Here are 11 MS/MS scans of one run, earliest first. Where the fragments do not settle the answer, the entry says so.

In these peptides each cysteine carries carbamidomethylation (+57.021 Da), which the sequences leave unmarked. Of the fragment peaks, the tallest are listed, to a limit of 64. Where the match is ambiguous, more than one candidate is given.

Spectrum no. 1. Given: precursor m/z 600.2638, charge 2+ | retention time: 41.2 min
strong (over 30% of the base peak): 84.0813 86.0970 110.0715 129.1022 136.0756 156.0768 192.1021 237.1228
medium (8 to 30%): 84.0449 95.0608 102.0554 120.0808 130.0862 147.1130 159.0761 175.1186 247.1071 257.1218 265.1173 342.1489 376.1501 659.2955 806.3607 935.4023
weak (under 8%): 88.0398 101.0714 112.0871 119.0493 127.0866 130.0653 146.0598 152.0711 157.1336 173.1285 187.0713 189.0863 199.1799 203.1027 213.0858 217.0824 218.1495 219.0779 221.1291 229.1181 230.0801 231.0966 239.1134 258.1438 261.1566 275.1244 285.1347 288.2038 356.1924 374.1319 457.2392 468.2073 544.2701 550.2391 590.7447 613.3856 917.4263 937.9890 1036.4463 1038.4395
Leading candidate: YTEFDSTVTH - secure, 99%
From protein: BRCA1-associated RING domain protein 1 (BARD1, Q99728)
Protein positions: 597-606
Precursor neutral mass: 1198.513 Da
What each peak is: y1 at 156.0768; y2 at 257.1218; y3 at 356.1924; y4 at 457.2392; y5 at 544.2701; y6 at 659.2955; y7 at 806.3607; y8 at 935.4023; y8(2+) at 468.2073; y9 at 1036.4463; b2 at 265.1173; y2-H2O at 239.1134; b2-H2O at 247.1071; b3-H2O at 376.1501; a2 at 237.1228; internal ST at 189.0863; internal TE-CO at 203.1027; internal TE-H2O at 213.0858; internal TE at 231.0966; Imm-E-H2O at 84.0449; Imm-D at 88.0398; Imm-E at 102.0554; Imm-H at 110.0715; Imm-F at 120.0808; Imm-Y at 136.0756

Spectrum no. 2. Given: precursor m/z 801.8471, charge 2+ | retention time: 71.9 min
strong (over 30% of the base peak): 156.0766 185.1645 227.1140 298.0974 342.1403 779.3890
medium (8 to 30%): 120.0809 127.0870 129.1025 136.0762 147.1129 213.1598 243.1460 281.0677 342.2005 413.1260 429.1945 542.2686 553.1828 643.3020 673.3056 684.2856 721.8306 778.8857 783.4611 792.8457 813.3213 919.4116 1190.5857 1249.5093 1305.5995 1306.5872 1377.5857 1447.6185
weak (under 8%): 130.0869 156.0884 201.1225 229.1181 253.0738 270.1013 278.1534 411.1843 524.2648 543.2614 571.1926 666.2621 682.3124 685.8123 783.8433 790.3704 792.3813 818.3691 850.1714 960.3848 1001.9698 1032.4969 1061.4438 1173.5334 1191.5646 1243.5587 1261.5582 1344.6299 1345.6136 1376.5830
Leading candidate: CHDGTIEFTSIDAH - secure, 99%
From protein: Serine/threonine-protein kinase VRK1 (VRK1, Q99986)
Protein positions: 220-233
Precursor neutral mass: 1601.680 Da
What each peak is: y1 at 156.0766; y2 at 227.1140; y3 at 342.1403; y6 at 643.3020; y7 at 790.3704; y8 at 919.4116; y9 at 1032.4969; y11 at 1190.5857; y12 at 1305.5995; y13(2+) at 721.8306; b2 at 298.0974; b3 at 413.1260; b5 at 571.1926; b6 at 684.2856; b7 at 813.3213; b8 at 960.3848; b9 at 1061.4438; b11 at 1261.5582; b12 at 1376.5830; b13 at 1447.6185; b5-H2O at 553.1828; b6-H2O at 666.2621; b11-H2O at 1243.5587; a2 at 270.1013; precursor-H2O(2+) at 792.8457; internal SI at 201.1225; internal ID at 229.1181; Imm-F at 120.0809

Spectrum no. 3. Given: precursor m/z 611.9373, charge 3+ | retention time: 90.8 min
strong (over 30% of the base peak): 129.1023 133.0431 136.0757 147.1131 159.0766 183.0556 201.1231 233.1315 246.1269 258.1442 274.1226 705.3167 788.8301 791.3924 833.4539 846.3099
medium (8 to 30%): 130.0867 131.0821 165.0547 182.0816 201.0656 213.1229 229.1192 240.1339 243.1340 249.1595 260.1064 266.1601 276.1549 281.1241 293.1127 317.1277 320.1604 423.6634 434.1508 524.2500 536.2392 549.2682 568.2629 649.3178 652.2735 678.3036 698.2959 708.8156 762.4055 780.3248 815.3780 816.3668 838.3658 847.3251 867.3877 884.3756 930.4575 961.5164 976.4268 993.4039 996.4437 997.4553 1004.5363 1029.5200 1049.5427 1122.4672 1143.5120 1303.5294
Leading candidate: TGVCICFYQHKEEY - secure, 99%
From protein: Nucleolar RNA helicase 2 (DDX21, Q9NR30)
Protein positions: 534-547
Precursor neutral mass: 1832.790 Da
What each peak is: y1 at 182.0816; y4 at 568.2629; y5 at 705.3167; y7 at 996.4437; y8 at 1143.5120; y9 at 1303.5294; y9(2+) at 652.2735; y10(2+) at 708.8156; y11(2+) at 788.8301; b2 at 159.0766; b3 at 258.1442; b7 at 838.3658; y2-H2O at 293.1127; y6-H2O at 815.3780; y11-NH3(2+) at 780.3248; b3-H2O at 240.1339; a2 at 131.0821; internal GVC at 317.1277; internal CIC at 434.1508; internal HKEE at 524.2500; Imm-C(cam) at 133.0431; Imm-Y at 136.0757

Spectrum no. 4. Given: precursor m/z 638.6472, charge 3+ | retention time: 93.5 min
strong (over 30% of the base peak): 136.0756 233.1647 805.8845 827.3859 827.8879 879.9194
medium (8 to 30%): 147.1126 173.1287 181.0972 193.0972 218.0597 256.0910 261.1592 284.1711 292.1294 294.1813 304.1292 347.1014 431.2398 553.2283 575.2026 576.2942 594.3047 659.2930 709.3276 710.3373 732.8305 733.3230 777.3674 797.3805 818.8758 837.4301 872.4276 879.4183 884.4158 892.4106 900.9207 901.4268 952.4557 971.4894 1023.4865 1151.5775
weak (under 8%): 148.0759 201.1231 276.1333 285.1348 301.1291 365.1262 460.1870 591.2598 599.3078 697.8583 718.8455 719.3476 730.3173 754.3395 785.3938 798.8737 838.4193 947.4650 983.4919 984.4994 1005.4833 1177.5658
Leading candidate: (carb)-LFGCELKADKDYHFK - secure, 99%
From protein: Nucleophosmin (NPM1, P06748)
Protein positions: 18-32
Precursor neutral mass: 1912.920 Da
What each peak is: y1 at 147.1126; y2 at 294.1813; y3 at 431.2398; y4 at 594.3047; y5 at 709.3276; y6 at 837.4301; y7 at 952.4557; y8 at 1023.4865; y9 at 1151.5775; y9(2+) at 576.2942; y12(2+) at 777.3674; y13(2+) at 805.8845; y14(2+) at 879.4183; b14(2+) at 884.4158; y8-H2O at 1005.4833; y13-NH3(2+) at 797.3805; internal GCE at 347.1014; internal FGC at 365.1262; internal GCEL at 460.1870; Imm-Y at 136.0756; y14(2+) isotope at 879.9194

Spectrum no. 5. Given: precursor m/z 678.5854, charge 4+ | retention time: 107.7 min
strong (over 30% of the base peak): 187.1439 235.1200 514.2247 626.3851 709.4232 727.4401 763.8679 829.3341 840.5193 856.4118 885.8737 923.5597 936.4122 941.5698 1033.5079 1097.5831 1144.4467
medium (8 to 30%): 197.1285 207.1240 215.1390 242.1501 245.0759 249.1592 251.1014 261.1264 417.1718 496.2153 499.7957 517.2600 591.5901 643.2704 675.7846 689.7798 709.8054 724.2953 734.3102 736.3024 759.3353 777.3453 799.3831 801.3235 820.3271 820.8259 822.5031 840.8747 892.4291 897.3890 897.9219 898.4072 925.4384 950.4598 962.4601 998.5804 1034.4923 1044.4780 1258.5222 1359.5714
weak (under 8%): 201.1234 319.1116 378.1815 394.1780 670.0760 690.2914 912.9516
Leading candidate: KPSLSLTLTLGEADHNHYGYPHSSS - probable, 90%
From protein: Phospholipid phosphatase 2 (PLPP2, O43688)
Protein positions: 264-288
Precursor neutral mass: 2710.312 Da
What each peak is: y4 at 417.1718; y5 at 514.2247; y7 at 734.3102; y11(2+) at 643.2704; y13(2+) at 736.3024; y15(2+) at 829.3341; y16(2+) at 885.8737; b6 at 626.3851; b7 at 727.4401; b8 at 840.5193; b9 at 941.5698; y5-H2O at 496.2153; y15-H2O(2+) at 820.3271; y15-NH3(2+) at 820.8259; b7-H2O at 709.4232; b8-H2O at 822.5031; b9-H2O at 923.5597; internal LT-CO at 187.1439; internal LT-H2O at 197.1285; internal SL at 201.1234; internal PH-CO at 207.1240; internal LT at 215.1390; internal PH at 235.1200

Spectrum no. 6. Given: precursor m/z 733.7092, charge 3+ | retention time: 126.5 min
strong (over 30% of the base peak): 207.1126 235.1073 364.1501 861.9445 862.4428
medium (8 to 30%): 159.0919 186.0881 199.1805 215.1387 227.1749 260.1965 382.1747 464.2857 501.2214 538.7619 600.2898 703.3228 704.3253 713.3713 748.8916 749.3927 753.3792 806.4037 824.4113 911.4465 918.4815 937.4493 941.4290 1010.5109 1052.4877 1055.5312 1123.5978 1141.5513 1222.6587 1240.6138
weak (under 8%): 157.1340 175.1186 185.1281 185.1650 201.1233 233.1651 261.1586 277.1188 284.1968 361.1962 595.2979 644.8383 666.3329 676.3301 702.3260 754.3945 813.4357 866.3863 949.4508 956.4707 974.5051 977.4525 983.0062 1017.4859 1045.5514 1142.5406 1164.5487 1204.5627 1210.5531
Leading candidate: SFEIPEHHVIVSASSDGFIK - secure, 99%
From protein: p21-activated protein kinase-interacting protein 1 (PAK1IP1, Q9NWT1)
Protein positions: 253-272
Precursor neutral mass: 2198.106 Da
What each peak is: y2 at 260.1965; y4 at 464.2857; y7 at 753.3792; y8 at 824.4113; y9 at 911.4465; y10 at 1010.5109; y11 at 1123.5978; y12 at 1222.6587; y14(2+) at 748.8916; y16(2+) at 861.9445; y17(2+) at 918.4815; y18(2+) at 983.0062; b2 at 235.1073; b3 at 364.1501; b6 at 703.3228; b8 at 977.4525; b9(2+) at 538.7619; b10(2+) at 595.2979; b11(2+) at 644.8383; y8-H2O at 806.4037; y18-NH3(2+) at 974.5051; a2 at 207.1126; a8 at 949.4508; internal FI-CO at 233.1651; internal FI at 261.1586; internal FE at 277.1188; internal PEHH at 501.2214; internal PEHHV at 600.2898; internal PEHHVI at 713.3713; y14(2+) isotope at 749.3927; y16(2+) isotope at 862.4428

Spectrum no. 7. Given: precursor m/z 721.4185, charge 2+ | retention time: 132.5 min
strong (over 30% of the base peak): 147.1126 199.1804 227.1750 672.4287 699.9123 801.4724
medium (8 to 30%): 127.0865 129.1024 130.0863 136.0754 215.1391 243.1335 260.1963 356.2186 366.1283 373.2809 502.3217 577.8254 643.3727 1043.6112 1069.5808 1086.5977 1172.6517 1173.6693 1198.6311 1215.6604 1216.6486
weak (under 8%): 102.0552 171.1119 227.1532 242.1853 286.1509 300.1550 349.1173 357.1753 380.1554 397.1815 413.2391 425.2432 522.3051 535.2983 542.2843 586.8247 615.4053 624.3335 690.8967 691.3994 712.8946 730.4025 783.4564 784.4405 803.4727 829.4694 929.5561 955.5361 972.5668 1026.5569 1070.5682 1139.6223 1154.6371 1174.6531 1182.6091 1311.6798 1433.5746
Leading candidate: (carb)-ILENKEGLELLK - probable, 95%
From protein: Alpha-enolase (ENO1, P06733)
Protein positions: 217-228
Precursor neutral mass: 1440.822 Da
What each peak is: y1 at 147.1126; y2 at 260.1963; y3 at 373.2809; y4 at 502.3217; y5 at 615.4053; y6 at 672.4287; y7 at 801.4724; y8 at 929.5561; y9 at 1043.6112; y9(2+) at 522.3051; y10 at 1172.6517; y10(2+) at 586.8247; y11(2+) at 643.3727; y1-NH3 at 130.0863; y7-H2O at 783.4564; y7-NH3 at 784.4405; y10-H2O at 1154.6371; y10-H2O(2+) at 577.8254; b5-NH3 at 624.3335; a1 at 129.1024; a2 at 242.1853; precursor-NH3(2+) at 712.8946; internal GL at 171.1119; internal LL-CO at 199.1804; internal LE-CO at 215.1391; internal LL at 227.1750; internal LE at 243.1335; internal EGL at 300.1550; internal LEL at 356.2186; internal LEN at 357.1753; internal GLEL at 413.2391; Imm-E at 102.0552

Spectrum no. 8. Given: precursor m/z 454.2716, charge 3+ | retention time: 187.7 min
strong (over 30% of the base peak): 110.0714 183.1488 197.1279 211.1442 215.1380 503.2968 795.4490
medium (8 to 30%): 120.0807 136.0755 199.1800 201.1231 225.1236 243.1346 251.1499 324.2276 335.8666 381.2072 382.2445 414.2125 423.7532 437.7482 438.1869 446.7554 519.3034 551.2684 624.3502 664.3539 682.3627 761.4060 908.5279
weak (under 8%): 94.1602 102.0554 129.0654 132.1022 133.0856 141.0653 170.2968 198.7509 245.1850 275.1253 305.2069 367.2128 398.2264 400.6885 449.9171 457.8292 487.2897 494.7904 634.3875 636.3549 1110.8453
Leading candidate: ELLPLIYHHLL - secure, 99%
From protein: Treacle protein (TCOF1, Q13428)
Protein positions: 9-19
Precursor neutral mass: 1359.793 Da
What each peak is: y1 at 132.1022; y2 at 245.1850; y3 at 382.2445; y4 at 519.3034; y5 at 682.3627; y6 at 795.4490; y6(2+) at 398.2264; y7 at 908.5279; y8(2+) at 503.2968; y8(3+) at 335.8666; b2 at 243.1346; b2-H2O at 225.1236; a1 at 102.0554; a2 at 215.1380; internal LLP at 324.2276; internal IYH at 414.2125; internal YHH at 438.1869; internal PLIY at 487.2897; internal IYHH at 551.2684; internal PLIYH at 624.3502; internal PLIYHH at 761.4060; Imm-H at 110.0714; Imm-Y at 136.0755

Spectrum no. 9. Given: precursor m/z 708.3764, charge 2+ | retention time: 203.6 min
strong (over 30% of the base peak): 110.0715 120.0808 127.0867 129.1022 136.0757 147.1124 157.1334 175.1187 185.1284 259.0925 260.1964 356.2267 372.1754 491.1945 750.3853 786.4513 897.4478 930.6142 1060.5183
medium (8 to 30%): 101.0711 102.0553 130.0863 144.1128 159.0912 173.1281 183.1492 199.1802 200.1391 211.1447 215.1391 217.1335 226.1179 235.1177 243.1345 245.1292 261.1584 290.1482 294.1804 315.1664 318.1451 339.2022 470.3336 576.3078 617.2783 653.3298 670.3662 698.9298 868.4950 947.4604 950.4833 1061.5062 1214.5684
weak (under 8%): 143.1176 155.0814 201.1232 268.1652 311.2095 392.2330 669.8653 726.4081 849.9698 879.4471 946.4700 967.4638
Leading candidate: (carb)-LAKYFPFMDLK - favoured, 75%; or LAK(carb)YFPFMDLK - outside chance, 25%
From protein: Nuclear pore membrane glycoprotein 210 (NUP210, Q8TEM1)
Protein positions: 1010-1020
Precursor neutral mass: 1414.738 Da
What each peak is for the leading candidate: y1 at 147.1124; y2 at 260.1964; y5 at 653.3298; y6 at 750.3853; y7 at 897.4478; y8 at 1060.5183; b3 at 356.2267; y1-NH3 at 130.0863; y7-H2O at 879.4471; b3-NH3 at 339.2022; a1 at 129.1022; a2 at 200.1391; internal FP-CO at 217.1335; internal FP at 245.1292; internal PFMD at 491.1945; Imm-F at 120.0808; Imm-Y at 136.0757

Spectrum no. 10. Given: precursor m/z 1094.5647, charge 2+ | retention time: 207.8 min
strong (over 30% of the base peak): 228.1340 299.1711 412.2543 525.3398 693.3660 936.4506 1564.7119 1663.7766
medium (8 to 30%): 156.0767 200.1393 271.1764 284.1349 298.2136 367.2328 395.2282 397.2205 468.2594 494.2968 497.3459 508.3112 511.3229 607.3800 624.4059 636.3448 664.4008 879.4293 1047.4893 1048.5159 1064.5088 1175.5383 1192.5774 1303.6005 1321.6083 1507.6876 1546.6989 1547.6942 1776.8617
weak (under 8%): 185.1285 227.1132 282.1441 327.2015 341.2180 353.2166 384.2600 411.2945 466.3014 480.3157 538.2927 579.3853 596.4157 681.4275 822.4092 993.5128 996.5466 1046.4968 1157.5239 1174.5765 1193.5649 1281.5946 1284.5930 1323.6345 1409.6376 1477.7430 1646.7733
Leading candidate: NLALLVGWEQQGGEGPAALGAH - secure, 99%
From protein: Integrator complex subunit 5 (INTS5, Q6P9B9)
Protein positions: 577-598
Precursor neutral mass: 2187.115 Da
What each peak is: y1 at 156.0767; y2 at 227.1132; y3 at 284.1349; y4 at 397.2205; y5 at 468.2594; y7 at 636.3448; y8 at 693.3660; y9 at 822.4092; y10 at 879.4293; y11 at 936.4506; y12 at 1064.5088; y13 at 1192.5774; y14 at 1321.6083; y15 at 1507.6876; y16 at 1564.7119; y17 at 1663.7766; y18 at 1776.8617; b2 at 228.1340; b3 at 299.1711; b4 at 412.2543; b5 at 525.3398; b6 at 624.4059; b7 at 681.4275; b9 at 996.5466; y12-H2O at 1046.4968; y12-NH3 at 1047.4893; y13-NH3 at 1175.5383; y14-H2O at 1303.6005; y16-H2O at 1546.6989; y16-NH3 at 1547.6942; b3-NH3 at 282.1441; b4-NH3 at 395.2282; b5-NH3 at 508.3112; b6-NH3 at 607.3800; b7-NH3 at 664.4008; b14-H2O at 1477.7430; a2 at 200.1393; a3 at 271.1764; a4 at 384.2600; a5 at 497.3459; a6 at 596.4157; internal LA at 185.1285; internal LAL at 298.2136; internal PAAL at 353.2166; internal LALL at 411.2945

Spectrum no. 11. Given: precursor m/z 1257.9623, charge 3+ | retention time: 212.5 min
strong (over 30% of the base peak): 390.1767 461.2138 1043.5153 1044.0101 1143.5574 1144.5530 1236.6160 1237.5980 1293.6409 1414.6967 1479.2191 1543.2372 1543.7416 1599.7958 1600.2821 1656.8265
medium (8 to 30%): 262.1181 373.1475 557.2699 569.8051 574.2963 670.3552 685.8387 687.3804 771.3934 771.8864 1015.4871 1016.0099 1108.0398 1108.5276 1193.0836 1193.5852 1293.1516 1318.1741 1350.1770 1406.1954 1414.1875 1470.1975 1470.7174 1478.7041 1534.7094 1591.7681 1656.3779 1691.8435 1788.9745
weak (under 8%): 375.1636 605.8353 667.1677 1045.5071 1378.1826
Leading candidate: NFQALLEEQNLSVAEGPNYLTACAGPPSRPQRPF - probable, 90%
From protein: Zinc finger HIT domain-containing protein 1 (ZNHIT1, O43257)
Protein positions: 83-116
Precursor neutral mass: 3770.865 Da
What each peak is: y10(2+) at 569.8051; y14(2+) at 771.3934; y19(2+) at 1043.5153; y20(2+) at 1108.0398; y21(2+) at 1143.5574; y22(2+) at 1193.0836; y23(2+) at 1236.6160; y24(2+) at 1293.1516; y25(2+) at 1350.1770; y26(2+) at 1414.1875; y27(2+) at 1478.7041; y28(2+) at 1543.2372; y29(2+) at 1599.7958; y31(2+) at 1691.8435; b2 at 262.1181; b3 at 390.1767; b4 at 461.2138; b5 at 574.2963; b6 at 687.3804; y27-NH3(2+) at 1470.1975; y28-NH3(2+) at 1534.7094; b3-NH3 at 373.1475; b5-NH3 at 557.2699; b6-NH3 at 670.3552; internal PNY at 375.1636; y19(2+) isotope at 1044.0101; y22(2+) isotope at 1193.5852; y26(2+) isotope at 1414.6967; y28(2+) isotope at 1543.7416

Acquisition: Taxon: Homo sapiens. Experimental condition: strain: LoVo. Acquired with HCD fragmentation.